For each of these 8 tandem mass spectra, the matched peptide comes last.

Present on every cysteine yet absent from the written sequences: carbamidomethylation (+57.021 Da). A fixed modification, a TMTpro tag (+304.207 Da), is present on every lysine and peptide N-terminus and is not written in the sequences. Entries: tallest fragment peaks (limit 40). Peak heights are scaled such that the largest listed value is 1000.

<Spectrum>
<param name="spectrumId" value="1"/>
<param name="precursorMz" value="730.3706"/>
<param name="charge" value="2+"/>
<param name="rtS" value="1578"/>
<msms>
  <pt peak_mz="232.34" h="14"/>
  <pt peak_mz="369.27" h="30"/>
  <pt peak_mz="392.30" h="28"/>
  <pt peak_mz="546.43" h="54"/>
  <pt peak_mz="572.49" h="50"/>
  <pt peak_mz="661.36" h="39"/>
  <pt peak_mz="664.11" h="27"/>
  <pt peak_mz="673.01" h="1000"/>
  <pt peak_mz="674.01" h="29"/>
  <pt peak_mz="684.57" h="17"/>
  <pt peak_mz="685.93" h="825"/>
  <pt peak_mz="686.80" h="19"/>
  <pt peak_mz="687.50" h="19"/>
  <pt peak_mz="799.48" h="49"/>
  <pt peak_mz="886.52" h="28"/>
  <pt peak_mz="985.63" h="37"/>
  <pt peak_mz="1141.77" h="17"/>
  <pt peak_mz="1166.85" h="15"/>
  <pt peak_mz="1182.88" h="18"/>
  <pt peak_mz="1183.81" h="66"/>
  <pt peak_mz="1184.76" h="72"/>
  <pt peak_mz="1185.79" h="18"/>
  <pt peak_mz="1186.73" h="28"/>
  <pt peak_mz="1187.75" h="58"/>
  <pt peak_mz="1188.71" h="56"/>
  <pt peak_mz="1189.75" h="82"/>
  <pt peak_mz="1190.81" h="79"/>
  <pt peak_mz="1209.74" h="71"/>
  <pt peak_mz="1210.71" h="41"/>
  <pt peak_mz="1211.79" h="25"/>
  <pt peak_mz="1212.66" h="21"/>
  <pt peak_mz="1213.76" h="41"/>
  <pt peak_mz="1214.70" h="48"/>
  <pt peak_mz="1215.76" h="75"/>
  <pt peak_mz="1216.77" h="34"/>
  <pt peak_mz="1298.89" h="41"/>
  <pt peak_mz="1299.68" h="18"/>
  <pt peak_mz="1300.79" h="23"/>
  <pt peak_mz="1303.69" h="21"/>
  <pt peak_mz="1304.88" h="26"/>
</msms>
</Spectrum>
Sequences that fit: {"STSESSASFPR": 0.90}
Elemental formula: C55[13C]7H99N15[15N]2O23
Error: -0.6 ppm
Backbone bonds with an ion: 1 of 10
Source protein: KICSTOR complex protein SZT2 (SZT2, Q5T011)
Organism: Homo sapiens
Precursor neutral mass: 1458.727 Da
Matched peaks: b1 (392.30)

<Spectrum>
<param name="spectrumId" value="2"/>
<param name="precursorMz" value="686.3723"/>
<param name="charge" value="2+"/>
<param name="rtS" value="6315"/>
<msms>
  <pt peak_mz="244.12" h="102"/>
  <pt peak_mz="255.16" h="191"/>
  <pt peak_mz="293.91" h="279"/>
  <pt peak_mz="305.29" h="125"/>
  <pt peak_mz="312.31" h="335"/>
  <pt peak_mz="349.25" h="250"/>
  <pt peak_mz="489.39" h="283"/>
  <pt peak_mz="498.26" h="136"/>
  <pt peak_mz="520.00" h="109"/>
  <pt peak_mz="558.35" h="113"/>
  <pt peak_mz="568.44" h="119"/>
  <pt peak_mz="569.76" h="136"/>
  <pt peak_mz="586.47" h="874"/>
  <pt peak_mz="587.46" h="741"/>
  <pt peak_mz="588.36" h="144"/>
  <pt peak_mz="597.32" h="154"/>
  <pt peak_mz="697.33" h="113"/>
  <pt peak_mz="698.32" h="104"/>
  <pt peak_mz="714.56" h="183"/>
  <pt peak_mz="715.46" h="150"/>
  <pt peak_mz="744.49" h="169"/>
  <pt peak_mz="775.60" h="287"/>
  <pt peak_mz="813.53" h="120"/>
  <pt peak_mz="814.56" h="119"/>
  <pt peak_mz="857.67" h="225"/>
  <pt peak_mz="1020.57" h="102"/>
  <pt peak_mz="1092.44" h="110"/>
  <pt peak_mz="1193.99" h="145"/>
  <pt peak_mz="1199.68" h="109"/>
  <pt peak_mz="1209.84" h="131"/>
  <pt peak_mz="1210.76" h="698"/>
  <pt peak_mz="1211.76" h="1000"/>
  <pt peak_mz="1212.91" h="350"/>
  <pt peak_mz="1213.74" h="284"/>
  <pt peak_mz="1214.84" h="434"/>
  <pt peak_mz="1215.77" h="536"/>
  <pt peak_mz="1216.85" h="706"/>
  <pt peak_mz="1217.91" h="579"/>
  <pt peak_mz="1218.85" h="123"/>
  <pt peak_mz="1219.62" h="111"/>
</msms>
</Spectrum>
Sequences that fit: {"YEFLWGPR": 0.90}
Elemental formula: C61[13C]7H95N13[15N]2O15
Error: -0.5 ppm
Backbone bonds with an ion: 3 of 7
Precursor neutral mass: 1370.730 Da
Matched peaks: y6 (775.60), b2 (597.32), b3 (744.49), b4 (857.67), y2-NH3 (255.16), y3-NH3 (312.31), y4-NH3 (498.26)

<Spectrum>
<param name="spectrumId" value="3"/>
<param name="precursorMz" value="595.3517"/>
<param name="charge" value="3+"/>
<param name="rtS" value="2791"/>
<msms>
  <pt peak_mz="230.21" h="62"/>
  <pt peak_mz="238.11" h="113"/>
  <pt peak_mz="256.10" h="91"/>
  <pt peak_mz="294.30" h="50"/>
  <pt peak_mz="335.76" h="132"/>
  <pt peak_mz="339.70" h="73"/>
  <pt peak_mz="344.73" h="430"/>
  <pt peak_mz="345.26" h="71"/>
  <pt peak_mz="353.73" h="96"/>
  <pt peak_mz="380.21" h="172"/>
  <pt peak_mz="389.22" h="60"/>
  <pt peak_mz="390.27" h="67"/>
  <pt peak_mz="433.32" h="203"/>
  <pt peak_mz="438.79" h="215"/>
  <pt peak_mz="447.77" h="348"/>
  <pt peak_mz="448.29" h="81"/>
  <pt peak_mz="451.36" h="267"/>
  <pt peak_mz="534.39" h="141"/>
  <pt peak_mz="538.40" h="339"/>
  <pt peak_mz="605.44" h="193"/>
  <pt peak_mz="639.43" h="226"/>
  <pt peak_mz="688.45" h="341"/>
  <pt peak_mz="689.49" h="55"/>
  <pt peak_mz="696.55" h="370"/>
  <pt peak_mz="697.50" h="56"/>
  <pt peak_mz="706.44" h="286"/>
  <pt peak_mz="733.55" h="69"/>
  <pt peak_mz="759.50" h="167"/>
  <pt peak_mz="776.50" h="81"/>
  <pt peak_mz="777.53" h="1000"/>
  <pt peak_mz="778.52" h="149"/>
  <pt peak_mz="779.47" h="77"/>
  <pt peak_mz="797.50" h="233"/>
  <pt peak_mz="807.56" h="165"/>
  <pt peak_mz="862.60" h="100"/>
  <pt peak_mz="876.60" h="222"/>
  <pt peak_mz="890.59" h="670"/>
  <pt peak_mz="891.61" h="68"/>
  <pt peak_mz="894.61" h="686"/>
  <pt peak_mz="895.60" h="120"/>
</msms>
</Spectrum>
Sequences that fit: {"QTATALPTGTSK": 0.99}
Elemental formula: C65[13C]14H136N16[15N]4O25
Error: -0.2 ppm
Backbone bonds with an ion: 11 of 11
Source protein: E3 ubiquitin-protein ligase SIAH1 (SIAH1, Q8IUQ4)
Organism: Homo sapiens
Precursor neutral mass: 1783.033 Da
Matched peaks: y1 (451.36), y2 (538.40), y3 (639.43), y4 (696.55), y5 (797.50), y6 (894.61), y6 2+ (447.77), b1 (433.32), b2 (534.39), b3 (605.44), b4 (706.44), b4 2+ (353.73), b5 (777.53), b6 (890.59), y6-H2O (876.60), y6-H2O 2+ (438.79), b4-H2O (688.45), b5-H2O (759.50), y4 iso1 (697.50), b5 iso1 (778.52), b6 iso1 (891.61), y6 iso1 (895.60)

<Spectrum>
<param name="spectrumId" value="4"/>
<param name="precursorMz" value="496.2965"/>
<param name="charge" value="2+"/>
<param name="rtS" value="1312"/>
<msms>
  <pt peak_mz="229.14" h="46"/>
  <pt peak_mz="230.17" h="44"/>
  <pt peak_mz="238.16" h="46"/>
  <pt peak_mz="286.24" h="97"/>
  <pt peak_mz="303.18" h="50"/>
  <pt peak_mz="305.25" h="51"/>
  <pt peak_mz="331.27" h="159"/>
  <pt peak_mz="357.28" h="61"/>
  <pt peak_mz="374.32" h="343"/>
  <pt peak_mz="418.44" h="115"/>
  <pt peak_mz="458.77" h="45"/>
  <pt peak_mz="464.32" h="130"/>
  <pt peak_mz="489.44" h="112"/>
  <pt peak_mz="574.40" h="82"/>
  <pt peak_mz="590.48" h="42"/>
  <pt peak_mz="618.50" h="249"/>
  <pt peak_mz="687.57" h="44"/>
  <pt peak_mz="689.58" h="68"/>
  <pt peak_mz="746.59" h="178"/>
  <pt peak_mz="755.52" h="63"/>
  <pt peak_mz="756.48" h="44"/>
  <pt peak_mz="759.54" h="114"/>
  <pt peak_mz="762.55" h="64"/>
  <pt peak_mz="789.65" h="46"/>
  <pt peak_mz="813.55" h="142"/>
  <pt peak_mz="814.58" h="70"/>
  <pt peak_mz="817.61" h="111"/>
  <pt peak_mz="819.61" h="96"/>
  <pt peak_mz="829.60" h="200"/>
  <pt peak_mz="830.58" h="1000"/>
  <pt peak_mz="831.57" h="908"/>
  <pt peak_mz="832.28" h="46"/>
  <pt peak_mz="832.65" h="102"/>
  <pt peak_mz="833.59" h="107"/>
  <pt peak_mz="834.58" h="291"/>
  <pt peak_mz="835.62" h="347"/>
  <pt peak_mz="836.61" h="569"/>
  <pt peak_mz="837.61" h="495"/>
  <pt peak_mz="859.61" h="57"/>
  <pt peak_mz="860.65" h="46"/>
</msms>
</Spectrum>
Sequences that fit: {"LAEAGAR": 0.99}
Elemental formula: C36[13C]7H75N11[15N]2O13
Error: +0.2 ppm
Backbone bonds with an ion: 6 of 6
Source protein: Multifunctional protein CAD (CAD, P27708)
Organism: Homo sapiens
Precursor neutral mass: 990.578 Da
Matched peaks: y3 (303.18), y4 (374.32), y6 (574.40), b1 (418.44), b2 (489.44), b3 (618.50), b4 (689.58), b5 (746.59), b6 (817.61), y3-NH3 (286.24), y4-NH3 (357.28), a3 (590.48), a6 (789.65)

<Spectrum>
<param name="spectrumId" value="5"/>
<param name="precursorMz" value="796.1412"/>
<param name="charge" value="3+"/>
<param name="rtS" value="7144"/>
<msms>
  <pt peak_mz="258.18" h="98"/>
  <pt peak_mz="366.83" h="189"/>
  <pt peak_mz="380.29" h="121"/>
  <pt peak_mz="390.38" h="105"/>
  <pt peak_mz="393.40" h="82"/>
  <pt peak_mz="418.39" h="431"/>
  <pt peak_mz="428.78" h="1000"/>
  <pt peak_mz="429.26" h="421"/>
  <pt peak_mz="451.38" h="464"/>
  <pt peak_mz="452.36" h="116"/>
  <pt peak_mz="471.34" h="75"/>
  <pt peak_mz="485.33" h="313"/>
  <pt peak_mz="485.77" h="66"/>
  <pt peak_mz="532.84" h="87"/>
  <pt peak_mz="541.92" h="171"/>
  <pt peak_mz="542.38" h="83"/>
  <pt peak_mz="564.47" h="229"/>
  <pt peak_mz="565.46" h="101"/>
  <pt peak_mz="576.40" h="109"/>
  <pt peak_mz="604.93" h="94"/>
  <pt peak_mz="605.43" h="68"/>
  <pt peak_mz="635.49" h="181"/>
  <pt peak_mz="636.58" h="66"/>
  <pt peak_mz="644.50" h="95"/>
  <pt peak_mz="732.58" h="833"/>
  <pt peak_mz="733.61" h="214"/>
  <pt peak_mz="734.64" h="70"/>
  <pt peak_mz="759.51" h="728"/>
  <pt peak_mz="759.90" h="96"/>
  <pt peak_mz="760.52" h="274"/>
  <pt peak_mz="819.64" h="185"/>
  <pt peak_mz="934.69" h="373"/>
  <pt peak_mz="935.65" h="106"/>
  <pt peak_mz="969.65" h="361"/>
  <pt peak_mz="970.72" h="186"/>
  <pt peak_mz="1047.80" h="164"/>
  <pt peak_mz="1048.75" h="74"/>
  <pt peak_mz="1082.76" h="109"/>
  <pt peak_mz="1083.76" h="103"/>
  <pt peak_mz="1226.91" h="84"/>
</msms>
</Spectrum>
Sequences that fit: {"LPEDPLLSGLLDSPALK": 0.99}
Elemental formula: C97[13C]14H186N20[15N]4O32
Error: +0.1 ppm
Backbone bonds with an ion: 13 of 16
Source protein: Fatty acid synthase (FASN, P49327)
Organism: Homo sapiens
Precursor neutral mass: 2385.402 Da
Matched peaks: y1 (451.38), y2 (564.47), y3 (635.49), y4 (732.58), y4 2+ (366.83), y5 (819.64), y6 (934.69), y7 (1047.80), b1 (418.39), b3 (644.50), b4 (759.51), b4 2+ (380.29), b6 (969.65), b7 (1082.76), b7 2+ (541.92), b9 (1226.91), b8-H2O 2+ (576.40), b9-H2O 2+ (604.93), a1 (390.38), y1 iso1 (452.36), y2 iso1 (565.46), y3 iso1 (636.58), y4 iso1 (733.61), y6 iso1 (935.65), b6 iso1 (970.72), y7 iso1 (1048.75)

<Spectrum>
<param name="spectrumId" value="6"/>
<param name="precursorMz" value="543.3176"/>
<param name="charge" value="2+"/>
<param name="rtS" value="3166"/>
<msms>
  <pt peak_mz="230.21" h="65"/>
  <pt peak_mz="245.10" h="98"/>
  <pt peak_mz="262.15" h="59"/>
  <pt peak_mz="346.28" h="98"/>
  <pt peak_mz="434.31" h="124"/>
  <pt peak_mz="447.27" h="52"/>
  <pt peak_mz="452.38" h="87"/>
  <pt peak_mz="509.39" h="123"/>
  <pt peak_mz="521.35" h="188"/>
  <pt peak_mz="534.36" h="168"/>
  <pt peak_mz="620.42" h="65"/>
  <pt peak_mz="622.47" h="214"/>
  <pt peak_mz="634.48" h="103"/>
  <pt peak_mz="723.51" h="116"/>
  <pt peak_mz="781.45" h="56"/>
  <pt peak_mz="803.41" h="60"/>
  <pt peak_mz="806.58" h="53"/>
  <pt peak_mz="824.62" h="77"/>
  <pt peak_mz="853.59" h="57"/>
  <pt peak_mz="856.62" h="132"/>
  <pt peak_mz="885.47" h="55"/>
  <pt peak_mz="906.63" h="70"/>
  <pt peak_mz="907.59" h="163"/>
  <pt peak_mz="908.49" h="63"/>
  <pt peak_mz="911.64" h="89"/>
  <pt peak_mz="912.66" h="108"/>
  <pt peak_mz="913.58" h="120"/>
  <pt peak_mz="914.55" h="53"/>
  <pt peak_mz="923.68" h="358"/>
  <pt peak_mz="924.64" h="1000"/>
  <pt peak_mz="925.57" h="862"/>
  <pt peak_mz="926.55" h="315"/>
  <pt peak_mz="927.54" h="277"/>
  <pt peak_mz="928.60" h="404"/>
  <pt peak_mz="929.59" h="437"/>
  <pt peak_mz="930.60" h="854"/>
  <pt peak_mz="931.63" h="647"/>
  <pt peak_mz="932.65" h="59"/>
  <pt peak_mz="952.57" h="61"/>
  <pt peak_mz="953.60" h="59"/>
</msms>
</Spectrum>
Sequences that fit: {"FGLTTSR": 0.90}
Elemental formula: C42[13C]7H81N11[15N]2O14
Error: +0.5 ppm
Backbone bonds with an ion: 6 of 6
Source protein: DNA replication licensing factor MCM5 (MCM5, P33992)
Organism: Homo sapiens
Precursor neutral mass: 1084.621 Da
Matched peaks: y2 (262.15), y6 (634.48), b1 (452.38), b2 (509.39), b3 (622.47), b4 (723.51), b5 (824.62), b6 (911.64), y3-NH3 (346.28), y4-NH3 (447.27), b5-H2O (806.58), p-H2O 2+ (534.36)

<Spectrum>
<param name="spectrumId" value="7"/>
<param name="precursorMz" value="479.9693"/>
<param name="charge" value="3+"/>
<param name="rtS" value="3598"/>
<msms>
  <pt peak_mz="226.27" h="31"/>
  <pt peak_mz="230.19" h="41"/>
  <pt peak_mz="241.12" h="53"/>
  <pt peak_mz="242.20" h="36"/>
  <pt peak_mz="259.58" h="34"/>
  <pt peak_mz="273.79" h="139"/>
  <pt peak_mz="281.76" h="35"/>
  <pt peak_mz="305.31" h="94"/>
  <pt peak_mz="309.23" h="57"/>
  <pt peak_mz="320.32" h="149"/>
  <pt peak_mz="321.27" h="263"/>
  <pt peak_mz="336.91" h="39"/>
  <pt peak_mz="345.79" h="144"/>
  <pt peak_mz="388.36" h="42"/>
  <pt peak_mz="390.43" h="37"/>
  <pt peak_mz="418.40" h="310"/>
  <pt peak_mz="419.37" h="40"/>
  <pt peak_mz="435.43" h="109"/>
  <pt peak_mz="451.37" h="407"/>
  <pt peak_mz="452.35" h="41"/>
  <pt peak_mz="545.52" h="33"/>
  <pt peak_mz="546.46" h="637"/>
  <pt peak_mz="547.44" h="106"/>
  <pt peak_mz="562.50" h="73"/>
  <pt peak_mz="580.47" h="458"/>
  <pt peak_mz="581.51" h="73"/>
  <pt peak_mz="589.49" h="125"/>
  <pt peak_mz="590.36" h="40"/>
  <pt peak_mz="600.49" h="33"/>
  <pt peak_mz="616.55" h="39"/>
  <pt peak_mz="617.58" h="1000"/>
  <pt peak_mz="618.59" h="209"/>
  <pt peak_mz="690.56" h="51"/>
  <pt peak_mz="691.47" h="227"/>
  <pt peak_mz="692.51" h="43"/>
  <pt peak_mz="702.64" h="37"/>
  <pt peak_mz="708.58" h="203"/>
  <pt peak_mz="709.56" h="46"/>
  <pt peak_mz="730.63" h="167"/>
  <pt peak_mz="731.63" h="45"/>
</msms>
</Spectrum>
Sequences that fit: {"LQALQEK": 0.98}
Elemental formula: C52[13C]14H114N12[15N]4O18
Error: +0.9 ppm
Backbone bonds with an ion: 6 of 6
Source protein: Protein SREK1IP1 (SREK1IP1, Q8N9Q2)
Organism: Homo sapiens
Precursor neutral mass: 1436.886 Da
Matched peaks: y1 (451.37), y1 2+ (226.27), y2 (580.47), y3 (708.58), b1 (418.40), b2 (546.46), b2 2+ (273.79), b3 (617.58), b4 (730.63), y2-H2O (562.50), y3-H2O (690.56), y3-NH3 (691.47), b3-NH3 (600.49), a1 (390.43), a3 (589.49), b1 iso1 (419.37), y1 iso1 (452.35), b2 iso1 (547.44), y2 iso1 (581.51), b3 iso1 (618.59), y3-NH3 iso1 (692.51), y3 iso1 (709.56), b4 iso1 (731.63)

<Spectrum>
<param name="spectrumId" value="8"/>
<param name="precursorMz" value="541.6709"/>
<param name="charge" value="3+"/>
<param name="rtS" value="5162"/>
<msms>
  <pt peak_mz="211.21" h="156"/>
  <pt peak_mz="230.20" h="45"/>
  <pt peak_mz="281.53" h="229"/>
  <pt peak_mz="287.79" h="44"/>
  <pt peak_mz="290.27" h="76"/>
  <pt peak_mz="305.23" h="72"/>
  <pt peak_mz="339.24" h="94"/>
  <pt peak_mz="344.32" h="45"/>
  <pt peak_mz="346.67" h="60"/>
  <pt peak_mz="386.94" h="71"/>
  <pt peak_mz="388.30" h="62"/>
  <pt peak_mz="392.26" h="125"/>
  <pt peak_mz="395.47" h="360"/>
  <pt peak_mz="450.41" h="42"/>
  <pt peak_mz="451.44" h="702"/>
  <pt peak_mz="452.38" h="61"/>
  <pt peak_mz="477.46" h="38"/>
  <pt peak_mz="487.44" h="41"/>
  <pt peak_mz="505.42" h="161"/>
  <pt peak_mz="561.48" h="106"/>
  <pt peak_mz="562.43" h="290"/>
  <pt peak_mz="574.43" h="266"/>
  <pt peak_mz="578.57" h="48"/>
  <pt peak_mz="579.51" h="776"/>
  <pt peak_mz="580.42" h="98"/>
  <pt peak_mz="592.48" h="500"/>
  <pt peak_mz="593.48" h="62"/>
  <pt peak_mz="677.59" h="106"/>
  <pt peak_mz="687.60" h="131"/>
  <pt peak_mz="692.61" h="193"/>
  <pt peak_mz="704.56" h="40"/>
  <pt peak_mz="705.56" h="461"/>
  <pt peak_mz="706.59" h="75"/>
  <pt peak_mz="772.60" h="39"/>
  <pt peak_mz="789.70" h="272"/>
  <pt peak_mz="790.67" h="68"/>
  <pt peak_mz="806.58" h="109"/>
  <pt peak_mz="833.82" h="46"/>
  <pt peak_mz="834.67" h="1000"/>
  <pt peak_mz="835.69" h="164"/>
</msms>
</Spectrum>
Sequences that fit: {"SISLEPLQK": 0.99}
Elemental formula: C61[13C]14H129N13[15N]4O21
Error: +0.5 ppm
Backbone bonds with an ion: 8 of 8
Source protein: Ribosomal biogenesis factor (RBIS, Q8N0T1)
Organism: Homo sapiens
Precursor neutral mass: 1621.991 Da
Matched peaks: y1 (451.44), y2 (579.51), y2 2+ (290.27), y3 (692.61), y4 (789.70), y4 2+ (395.47), b1 (392.26), b2 (505.42), b3 (592.48), b4 (705.56), b5 (834.67), y2-H2O (561.48), y2-NH3 (562.43), y4-NH3 (772.60), b2-H2O (487.44), b3-H2O (574.43), b4-H2O (687.60), b4-H2O 2+ (344.32), a2 (477.46), y1 iso1 (452.38), y2 iso1 (580.42), b3 iso1 (593.48), b4 iso1 (706.59), y4 iso1 (790.67), b5 iso1 (835.69)

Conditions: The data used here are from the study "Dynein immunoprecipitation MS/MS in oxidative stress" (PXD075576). Sampled organism(s): Homo sapiens. The study examines how oxidative stress triggers dynein-driven perinuclear clustering of organelles and whether this changes dynein's protein interactions. Dynein was immunoprecipitated from human cells under oxidative stress and control conditions, and co-precipitated proteins were quantified by TMT multiplexing. Cleaved with trypsin. Acquisition: HCD on Orbitrap Eclipse. Fragments were measured at unit resolution, so match them within 0.5 m/z.